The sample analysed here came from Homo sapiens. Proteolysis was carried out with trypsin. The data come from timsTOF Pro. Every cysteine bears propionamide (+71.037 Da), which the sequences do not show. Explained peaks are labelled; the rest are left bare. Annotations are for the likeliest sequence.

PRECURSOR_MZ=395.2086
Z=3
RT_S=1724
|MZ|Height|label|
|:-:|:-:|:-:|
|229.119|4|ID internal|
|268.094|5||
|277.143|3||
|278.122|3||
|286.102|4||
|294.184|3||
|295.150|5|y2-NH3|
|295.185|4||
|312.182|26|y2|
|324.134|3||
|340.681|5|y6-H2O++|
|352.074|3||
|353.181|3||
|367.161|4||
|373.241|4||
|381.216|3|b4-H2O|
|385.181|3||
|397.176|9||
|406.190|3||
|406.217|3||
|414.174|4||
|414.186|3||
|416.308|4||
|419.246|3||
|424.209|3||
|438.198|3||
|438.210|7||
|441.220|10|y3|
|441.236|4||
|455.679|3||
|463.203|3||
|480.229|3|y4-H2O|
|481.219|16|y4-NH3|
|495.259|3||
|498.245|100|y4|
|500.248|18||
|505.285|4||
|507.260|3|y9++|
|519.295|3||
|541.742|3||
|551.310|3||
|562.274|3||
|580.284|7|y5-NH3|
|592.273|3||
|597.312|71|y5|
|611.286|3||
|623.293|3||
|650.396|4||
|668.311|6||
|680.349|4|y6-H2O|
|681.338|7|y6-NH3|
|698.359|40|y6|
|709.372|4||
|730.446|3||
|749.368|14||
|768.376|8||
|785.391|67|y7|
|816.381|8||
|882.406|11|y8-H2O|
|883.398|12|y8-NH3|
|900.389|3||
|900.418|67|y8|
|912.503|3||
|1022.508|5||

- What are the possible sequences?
  1. GIIDSTVGEHR 0.99

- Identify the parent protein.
  Plasma membrane calcium-transporting ATPase 4 (ATP2B4, P23634), residues 767 to 777.

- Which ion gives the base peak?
  It is y4 at m/z 498.245: the last 4 residues (GEHR), charge 1+.

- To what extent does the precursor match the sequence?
  Against the calculated m/z of 395.2070, the error is +3.9 ppm.

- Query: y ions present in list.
  y2, y3, y4, y5, y6, y7, y8 and y9.